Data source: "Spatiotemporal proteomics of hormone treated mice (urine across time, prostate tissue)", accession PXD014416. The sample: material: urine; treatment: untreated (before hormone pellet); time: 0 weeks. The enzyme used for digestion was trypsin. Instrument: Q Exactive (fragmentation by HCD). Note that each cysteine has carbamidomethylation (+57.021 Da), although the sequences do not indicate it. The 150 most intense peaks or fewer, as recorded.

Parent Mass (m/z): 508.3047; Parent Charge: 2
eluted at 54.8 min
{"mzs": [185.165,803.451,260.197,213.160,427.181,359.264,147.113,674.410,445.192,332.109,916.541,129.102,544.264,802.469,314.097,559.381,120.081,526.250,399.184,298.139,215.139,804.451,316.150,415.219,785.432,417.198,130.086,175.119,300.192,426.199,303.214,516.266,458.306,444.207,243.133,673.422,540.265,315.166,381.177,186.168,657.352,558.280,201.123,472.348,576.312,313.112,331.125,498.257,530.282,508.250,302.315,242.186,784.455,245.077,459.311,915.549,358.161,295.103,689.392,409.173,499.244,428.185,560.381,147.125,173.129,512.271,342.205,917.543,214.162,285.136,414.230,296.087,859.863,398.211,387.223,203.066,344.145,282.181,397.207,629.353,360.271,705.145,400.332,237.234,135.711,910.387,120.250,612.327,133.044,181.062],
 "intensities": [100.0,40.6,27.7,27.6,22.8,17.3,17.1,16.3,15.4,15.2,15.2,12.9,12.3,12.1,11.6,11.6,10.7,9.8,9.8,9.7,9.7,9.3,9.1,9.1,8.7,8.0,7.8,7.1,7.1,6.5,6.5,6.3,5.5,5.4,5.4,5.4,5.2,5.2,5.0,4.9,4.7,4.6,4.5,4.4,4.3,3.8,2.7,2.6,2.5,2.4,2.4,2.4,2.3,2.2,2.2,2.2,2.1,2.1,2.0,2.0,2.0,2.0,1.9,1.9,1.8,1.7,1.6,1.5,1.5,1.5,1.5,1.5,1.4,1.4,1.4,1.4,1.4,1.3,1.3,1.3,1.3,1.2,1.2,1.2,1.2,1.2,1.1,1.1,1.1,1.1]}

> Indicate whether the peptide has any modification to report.
Yes (deamidation on N4).

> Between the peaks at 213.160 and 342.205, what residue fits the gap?
Here the gap is 129.045, a match for glutamate (E) with its residue mass of 129.043.

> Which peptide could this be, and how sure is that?
VLEN[+0.9840]SLVLK
Confidence in the match: near certain
Other contenders: none

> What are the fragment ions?
129.102 -> y1-H2O; 130.086 -> y1-NH3; 147.113 -> y1; 173.129 -> SL-CO internal; 185.165 -> a2; 186.168 -> a2 iso1; 201.123 -> SL internal; 203.066 -> N[+0.9840]S internal; 213.160 -> b2; 214.162 -> b2 iso1; 215.139 -> LE-CO internal; 242.186 -> y2-H2O; 243.133 -> LE internal; 245.077 -> EN[+0.9840] internal; 260.197 -> y2; 282.181 -> SLV-H2O internal; 298.139 -> N[+0.9840]SL-H2O internal; 300.192 -> SLV internal; 314.097 -> EN[+0.9840]S-H2O internal; 316.150 -> N[+0.9840]SL internal; 332.109 -> EN[+0.9840]S internal; 342.205 -> b3; 358.161 -> LEN[+0.9840] internal; 359.264 -> y3; 360.271 -> y3 iso1; 415.219 -> N[+0.9840]SLV internal; 445.192 -> LEN[+0.9840]S internal; 472.348 -> y4; 516.266 -> a5; 526.250 -> b5-H2O; 544.264 -> b5; 559.381 -> y5; 560.381 -> y5 iso1; 629.353 -> a6; 657.352 -> b6; 674.410 -> y6; 785.432 -> y7-H2O; 803.451 -> y7; 804.451 -> y7 iso1; 916.541 -> y8; 917.543 -> y8 iso1

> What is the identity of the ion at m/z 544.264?
The m/z 544.264 peak is b5, meaning the first 5 residues (VLENS), charge 1+.

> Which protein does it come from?
Major urinary protein 11 (Mup11, P04938), residues 66 to 74; the same sequence is also encoded elsewhere (other genes: 12).